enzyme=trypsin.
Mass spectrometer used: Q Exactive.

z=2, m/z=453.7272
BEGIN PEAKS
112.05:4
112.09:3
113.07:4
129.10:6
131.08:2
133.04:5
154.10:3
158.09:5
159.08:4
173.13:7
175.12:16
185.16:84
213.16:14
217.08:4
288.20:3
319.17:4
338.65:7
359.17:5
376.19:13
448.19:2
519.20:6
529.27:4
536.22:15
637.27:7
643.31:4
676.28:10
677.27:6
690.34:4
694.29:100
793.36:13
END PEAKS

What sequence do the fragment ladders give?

Precursor (2+) at m/z 453.7272: neutral mass 905.440 Da.

y ladder, starting at 19.018 for water plus a proton, read from the C-terminus:
y1 175.12: +156.10 = R
y3 319.17: +144.05 = maybe G + S; order not shown
y4 376.19: +57.02 = G
y5 536.22: +160.03 = C(+57.02)
y6 637.27: +101.05 = T
y7 694.29: +57.02 = G
y8 793.36: +99.07 = V
Step from the last y ion to MH+: 113.09 = L/I

These steps get as far as LVGTC(cam)G<144.05>R, leaving the gaps open. Leu and Ile weigh the same, so both are written L.

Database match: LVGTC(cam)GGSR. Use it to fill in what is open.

144.05 = GS (calculated 144.053)
Calculated mass 905.439 Da; observed 905.440 Da.

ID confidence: 0.99
Fragment matches: 112.09: Imm-R-NH3, 131.08: GT-CO internal, 133.04: Imm-C(cam), 158.09: y1-NH3, 159.08: GT internal, 175.12: y1, 185.16: a2, 213.16: b2, 319.17: y3, 338.65: y7-H2O²⁺, 359.17: y4-NH3, 376.19: y4, 519.20: y5-NH3, 536.22: y5, 637.27: y6, 676.28: y7-H2O, 694.29: y7, 793.36: y8